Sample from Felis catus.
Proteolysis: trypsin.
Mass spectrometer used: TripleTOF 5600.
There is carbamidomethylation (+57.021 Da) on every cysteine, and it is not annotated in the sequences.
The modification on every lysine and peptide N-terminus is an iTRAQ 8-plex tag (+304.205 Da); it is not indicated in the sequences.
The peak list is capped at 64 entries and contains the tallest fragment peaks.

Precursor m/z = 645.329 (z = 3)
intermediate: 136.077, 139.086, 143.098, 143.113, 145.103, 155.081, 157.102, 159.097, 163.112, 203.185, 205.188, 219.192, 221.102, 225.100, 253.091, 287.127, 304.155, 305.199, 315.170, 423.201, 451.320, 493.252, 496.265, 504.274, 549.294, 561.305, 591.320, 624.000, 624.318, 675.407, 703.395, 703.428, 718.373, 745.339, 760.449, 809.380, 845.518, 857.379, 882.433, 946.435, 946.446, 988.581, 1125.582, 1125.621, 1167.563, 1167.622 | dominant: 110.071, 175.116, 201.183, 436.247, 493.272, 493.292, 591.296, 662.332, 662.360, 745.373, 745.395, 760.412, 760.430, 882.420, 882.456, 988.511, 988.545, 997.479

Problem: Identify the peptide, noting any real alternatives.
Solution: MGPLGLDHM(ox)ASSIER [99%]

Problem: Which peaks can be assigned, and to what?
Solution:
H immonium: 110.071
y1: 175.116
internal GLDH: 423.201
b1: 436.247
b2: 493.272
y4: 504.274
y5: 591.320
parent-CH4SO+++: 624.000
y6: 662.360
b5: 760.430
y7: 809.380
y8: 946.446
b7: 988.545
b8: 1125.621